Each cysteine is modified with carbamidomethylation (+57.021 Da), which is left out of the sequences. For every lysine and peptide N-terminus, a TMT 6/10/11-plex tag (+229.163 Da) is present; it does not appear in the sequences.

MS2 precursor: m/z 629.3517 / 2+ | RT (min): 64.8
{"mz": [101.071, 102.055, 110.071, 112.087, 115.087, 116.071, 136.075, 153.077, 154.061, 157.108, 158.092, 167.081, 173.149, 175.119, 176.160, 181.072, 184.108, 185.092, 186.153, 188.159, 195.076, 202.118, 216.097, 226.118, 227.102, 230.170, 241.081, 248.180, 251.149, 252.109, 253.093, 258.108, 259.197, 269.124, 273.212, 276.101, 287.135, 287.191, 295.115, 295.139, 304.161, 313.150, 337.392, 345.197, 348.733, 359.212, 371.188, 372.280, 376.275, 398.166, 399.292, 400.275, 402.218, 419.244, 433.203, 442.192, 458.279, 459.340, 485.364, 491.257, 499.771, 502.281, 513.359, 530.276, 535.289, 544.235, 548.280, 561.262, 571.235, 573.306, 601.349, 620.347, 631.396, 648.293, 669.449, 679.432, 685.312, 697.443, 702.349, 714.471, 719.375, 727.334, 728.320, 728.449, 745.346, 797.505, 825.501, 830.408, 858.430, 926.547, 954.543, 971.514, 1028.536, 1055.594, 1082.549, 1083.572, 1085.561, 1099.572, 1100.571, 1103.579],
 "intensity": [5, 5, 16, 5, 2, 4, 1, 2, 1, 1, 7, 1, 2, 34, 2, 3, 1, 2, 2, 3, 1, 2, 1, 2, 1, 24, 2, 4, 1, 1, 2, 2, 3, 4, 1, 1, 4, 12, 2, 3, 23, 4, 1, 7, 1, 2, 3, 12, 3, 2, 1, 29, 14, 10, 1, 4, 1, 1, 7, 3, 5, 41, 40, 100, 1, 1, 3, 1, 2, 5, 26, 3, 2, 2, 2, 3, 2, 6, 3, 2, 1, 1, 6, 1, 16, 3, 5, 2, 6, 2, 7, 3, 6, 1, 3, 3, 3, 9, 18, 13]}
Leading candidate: GLLPSQEER
Match probability: 99%
Alternative assignments: nothing close
Modified residues: only the fixed ones | Chemical formula: C51[13C]4H93N14[15N]O18 | Monoisotopic mass: 1256.6928 Da | Mass error: -3.1 ppm | Bond coverage: 8 of 8 | From protein: Tetratricopeptide repeat protein 9A (Ttc9, Q3V038) | Location: 88-96
Peak identities:
y1 175.119
y2 304.161
y3 433.203
y4 561.262
y5 648.293
y6 745.346
y7 858.430
y8 971.514
b1 287.191
b2 400.275
b3 513.359
b5 697.443
b6 825.501
b7 954.543
y1-H2O 157.108
y1-NH3 158.092
y2-NH3 287.135
y4-NH3 544.235
y6-H2O 727.334
y6-NH3 728.320
b5-H2O 679.432
a1 259.197
a2 372.280
a3 485.364
a5 669.449
a6 797.505
a7 926.547
precursor-H2O^2 620.347
internal PSQ-H2O 295.139
internal PSQ 313.150
internal PSQE 442.192
internal PSQEE 571.235
Q immonium 101.071
E immonium 102.055
R-NH3 immonium 112.087
intact tag 230.170

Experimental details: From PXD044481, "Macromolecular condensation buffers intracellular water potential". Species: Mus musculus. Experimental condition: material: primary lung fibroblasts; tmt channels: control, hypoosmotic, hyperosmotic, low temperature, high temperature (duplicates) mixed in one run. The peptides result from digestion with trypsin. Fragment spectra were generated by HCD and measured on Q Exactive.